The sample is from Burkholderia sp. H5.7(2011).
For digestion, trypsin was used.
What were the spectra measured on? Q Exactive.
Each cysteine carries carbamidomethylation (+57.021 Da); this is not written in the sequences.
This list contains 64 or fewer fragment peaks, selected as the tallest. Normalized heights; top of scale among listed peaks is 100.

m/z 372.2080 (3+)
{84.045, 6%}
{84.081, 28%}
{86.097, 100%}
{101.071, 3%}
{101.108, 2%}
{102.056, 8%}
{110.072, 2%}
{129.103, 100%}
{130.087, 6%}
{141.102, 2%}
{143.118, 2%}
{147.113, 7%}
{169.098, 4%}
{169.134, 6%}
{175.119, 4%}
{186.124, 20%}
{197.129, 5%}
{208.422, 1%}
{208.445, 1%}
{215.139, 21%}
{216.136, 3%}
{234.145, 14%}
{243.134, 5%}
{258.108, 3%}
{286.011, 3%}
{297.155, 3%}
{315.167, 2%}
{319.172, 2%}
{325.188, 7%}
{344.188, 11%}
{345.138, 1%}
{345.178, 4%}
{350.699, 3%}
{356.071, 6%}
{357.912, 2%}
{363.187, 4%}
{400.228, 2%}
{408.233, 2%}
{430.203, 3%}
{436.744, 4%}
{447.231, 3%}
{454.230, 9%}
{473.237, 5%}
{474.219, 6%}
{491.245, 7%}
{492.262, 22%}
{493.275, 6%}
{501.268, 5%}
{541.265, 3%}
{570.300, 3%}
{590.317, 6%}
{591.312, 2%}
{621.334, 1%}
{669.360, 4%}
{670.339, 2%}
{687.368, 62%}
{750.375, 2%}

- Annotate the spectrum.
  m/z 147.113: y1 +K
m/z 234.145: y2 +S
m/z 363.187: y3 +E
m/z 491.245: y4 +Q
m/z 590.317: y5 +V
m/z 687.368: y6 +P
m/z 344.188: y6++
m/z 408.233: y7++ +K
m/z 436.744: y8++ +G
m/z 501.268: y9++ +E
m/z 243.134: b2 +LE
m/z 129.103: y1-H2O
m/z 130.087: y1-NH3
m/z 216.136: y2-H2O
m/z 345.178: y3-H2O
m/z 473.237: y4-H2O
m/z 474.219: y4-NH3
m/z 669.360: y6-H2O
m/z 670.339: y6-NH3
m/z 492.262: y9-H2O++
m/z 215.139: a2
m/z 169.134: internal PV-CO
m/z 186.124: internal GK
m/z 197.129: internal PV
m/z 258.108: internal QE
m/z 297.155: internal EGK-H2O
m/z 315.167: internal EGK
m/z 325.188: internal PVQ
m/z 454.230: internal PVQE
m/z 541.265: internal PVQES
m/z 84.045: immonium E-H2O
m/z 84.081: immonium K-NH3
m/z 86.097: immonium L/I
m/z 101.071: immonium Q
m/z 101.108: immonium K
m/z 102.056: immonium E

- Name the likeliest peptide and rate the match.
  LEGKPVQESK [99%]